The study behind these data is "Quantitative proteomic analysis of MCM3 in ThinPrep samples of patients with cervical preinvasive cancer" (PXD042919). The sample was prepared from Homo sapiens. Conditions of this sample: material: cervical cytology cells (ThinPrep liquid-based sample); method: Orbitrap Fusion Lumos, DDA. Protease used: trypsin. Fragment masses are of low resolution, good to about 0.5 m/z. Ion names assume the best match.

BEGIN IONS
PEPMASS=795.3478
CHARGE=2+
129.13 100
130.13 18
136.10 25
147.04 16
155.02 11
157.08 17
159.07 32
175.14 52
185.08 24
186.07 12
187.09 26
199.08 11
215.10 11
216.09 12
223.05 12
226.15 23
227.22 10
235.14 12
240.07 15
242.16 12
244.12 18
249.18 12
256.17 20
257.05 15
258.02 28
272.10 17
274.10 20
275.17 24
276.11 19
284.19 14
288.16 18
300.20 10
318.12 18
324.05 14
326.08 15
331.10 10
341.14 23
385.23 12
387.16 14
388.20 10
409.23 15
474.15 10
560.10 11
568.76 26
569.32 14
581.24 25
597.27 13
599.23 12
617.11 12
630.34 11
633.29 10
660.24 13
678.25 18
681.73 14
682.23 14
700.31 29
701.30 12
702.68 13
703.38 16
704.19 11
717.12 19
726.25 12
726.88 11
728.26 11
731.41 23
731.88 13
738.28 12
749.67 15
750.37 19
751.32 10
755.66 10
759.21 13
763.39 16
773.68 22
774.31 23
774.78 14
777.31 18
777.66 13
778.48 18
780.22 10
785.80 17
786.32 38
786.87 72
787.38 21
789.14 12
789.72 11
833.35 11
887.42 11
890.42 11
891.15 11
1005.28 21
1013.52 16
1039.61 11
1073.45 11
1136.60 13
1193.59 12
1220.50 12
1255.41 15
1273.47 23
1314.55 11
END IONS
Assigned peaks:
* 175.14 = y1
* 599.23 = y4
* 759.21 = y5
* 890.42 = y6
* 1005.28 = y7
* 187.09 = b2
* 300.20 = b3
* 700.31 = b6
* 1255.41 = b10
* 157.08 = y1-H2O
* 318.12 = y2-NH3
* 682.23 = b6-H2O
* 159.07 = a2
* 272.10 = a3
* 581.24 = y4-H2O or y8^2+
* 786.32 = prec-H2O^2+
* 136.10 = imm Y
* 701.30 = b6 iso1
Peptide call: SVIERDMC(cam)TYC(cam)R
Assignment confidence: 99%
Lower-ranked matches: n/a
Mods: carbamidomethylation on C8 and carbamidomethylation on C11 | Molecular formula: C63H104N20O22S3 | Theoretical neutral mass: 1588.6796 Da | Bond coverage: 8 of 11 | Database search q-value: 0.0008 | Protein's organism: Homo sapiens | Precursor neutral mass: 1588.681 Da